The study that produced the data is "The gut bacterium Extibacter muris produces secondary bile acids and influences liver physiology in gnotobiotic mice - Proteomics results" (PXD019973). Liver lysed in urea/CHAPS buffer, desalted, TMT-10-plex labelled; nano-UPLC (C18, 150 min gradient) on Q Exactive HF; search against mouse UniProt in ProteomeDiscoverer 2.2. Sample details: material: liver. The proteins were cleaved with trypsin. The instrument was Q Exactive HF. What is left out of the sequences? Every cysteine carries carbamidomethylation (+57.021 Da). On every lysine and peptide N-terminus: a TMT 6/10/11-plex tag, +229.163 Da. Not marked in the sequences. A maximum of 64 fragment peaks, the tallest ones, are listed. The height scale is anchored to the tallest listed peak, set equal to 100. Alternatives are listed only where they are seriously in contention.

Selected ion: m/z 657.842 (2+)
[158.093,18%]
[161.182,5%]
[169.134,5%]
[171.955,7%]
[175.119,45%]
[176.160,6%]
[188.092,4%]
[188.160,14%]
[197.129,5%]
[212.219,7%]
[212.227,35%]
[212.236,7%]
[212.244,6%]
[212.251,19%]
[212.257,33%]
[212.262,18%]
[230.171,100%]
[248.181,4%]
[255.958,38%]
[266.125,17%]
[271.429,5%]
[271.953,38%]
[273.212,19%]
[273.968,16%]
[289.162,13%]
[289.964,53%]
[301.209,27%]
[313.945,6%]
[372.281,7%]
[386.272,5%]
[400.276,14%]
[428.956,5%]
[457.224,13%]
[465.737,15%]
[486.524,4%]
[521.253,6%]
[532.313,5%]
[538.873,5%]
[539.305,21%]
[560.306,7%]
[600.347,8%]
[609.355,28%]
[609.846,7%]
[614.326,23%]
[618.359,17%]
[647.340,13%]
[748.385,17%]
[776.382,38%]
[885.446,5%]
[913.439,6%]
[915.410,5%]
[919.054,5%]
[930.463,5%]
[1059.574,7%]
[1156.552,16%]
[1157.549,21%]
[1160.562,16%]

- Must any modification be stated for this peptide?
  No, nothing to report.

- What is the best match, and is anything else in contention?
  {"AVCSEHQVR": "99%"}

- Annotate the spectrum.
  * 230.171 = intact tag
* 175.119 = y1
* 776.382 = b5
* 301.209 = b1
* 539.305 = y4
* 273.212 = a1
* 158.093 = y1-NH3
* 748.385 = a5
* 400.276 = b2
* 457.224 = b6 2+
* 647.340 = b4
* 372.281 = a2
* 560.306 = b3
* 521.253 = b7 2+
* 913.439 = b6
* 885.446 = a6
* 915.410 = y7
* 532.313 = a3